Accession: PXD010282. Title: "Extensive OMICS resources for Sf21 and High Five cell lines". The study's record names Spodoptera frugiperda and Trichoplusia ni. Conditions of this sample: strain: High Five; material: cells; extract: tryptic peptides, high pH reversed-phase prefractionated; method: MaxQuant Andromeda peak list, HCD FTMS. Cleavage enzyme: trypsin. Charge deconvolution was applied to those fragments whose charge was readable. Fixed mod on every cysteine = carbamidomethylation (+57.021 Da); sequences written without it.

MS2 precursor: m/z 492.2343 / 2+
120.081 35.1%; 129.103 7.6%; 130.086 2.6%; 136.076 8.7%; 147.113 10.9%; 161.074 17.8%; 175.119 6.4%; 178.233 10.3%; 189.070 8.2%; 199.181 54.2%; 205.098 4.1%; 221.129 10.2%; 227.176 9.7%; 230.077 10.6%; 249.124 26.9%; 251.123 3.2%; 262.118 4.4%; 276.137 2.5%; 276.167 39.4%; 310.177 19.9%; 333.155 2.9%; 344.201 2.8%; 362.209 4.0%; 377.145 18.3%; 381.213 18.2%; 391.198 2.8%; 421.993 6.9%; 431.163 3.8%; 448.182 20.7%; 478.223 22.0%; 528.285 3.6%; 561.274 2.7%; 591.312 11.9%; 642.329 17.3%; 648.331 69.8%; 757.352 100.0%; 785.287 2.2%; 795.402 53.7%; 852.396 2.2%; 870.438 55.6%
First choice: GMFGISDTR
Assignment confidence: 0.50
Alternatives: GMFGLSDTR - 0.50
Precursor neutral mass: 982.454 Da
Annotation, taking the likeliest candidate: 648.331 = y6; 795.402 = y7; 276.167 = y2; 120.081 = imm(F); 478.223 = y4; 161.074 = a2; 591.312 = y5; 189.070 = b2; 175.119 = y1; 391.198 = y3